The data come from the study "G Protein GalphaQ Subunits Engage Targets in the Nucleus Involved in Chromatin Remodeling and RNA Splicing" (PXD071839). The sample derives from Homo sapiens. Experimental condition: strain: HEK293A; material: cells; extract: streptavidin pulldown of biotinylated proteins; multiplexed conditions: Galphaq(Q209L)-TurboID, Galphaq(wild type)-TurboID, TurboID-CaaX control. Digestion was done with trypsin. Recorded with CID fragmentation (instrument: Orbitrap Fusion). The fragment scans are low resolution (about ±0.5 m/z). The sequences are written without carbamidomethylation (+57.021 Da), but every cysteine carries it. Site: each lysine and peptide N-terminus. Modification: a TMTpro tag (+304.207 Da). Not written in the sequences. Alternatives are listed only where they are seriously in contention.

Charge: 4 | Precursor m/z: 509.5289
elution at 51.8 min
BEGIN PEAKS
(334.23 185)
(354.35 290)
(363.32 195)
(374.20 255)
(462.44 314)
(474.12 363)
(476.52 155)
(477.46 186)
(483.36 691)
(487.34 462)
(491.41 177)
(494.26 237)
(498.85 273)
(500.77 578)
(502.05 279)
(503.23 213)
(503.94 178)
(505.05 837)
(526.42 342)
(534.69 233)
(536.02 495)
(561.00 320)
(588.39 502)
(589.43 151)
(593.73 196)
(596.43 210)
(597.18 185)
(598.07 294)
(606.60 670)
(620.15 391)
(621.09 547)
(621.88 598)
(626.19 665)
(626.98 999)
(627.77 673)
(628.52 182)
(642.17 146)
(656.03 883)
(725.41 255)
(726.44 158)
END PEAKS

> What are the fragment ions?
487.34 (y(5)), 588.39 (y(6) +T), 725.41 (y(7) +H), 363.32 (y(7) 2+), 462.44 (b(3) 2+ +KGE), 526.42 (b(4) 2+ +Q), 606.60 (b(5) 2+ +C), 656.03 (b(6) 2+ +V), 505.05 (p-H2O 4+), 589.43 (y(6) isotope), 726.44 (y(7) isotope)

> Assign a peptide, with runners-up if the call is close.
  KGEQCVHTASGPR 98%

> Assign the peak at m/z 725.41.
m/z 725.41: y(7), the last 7 residues (HTASGPR), charge 1+.

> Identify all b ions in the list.
b3, b4, b5 and b6.

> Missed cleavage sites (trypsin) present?
Total missed: 1 (after K1).

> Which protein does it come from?
Neurogenic locus notch homolog protein 2 (NOTCH2, Q04721), residues 1353 to 1365.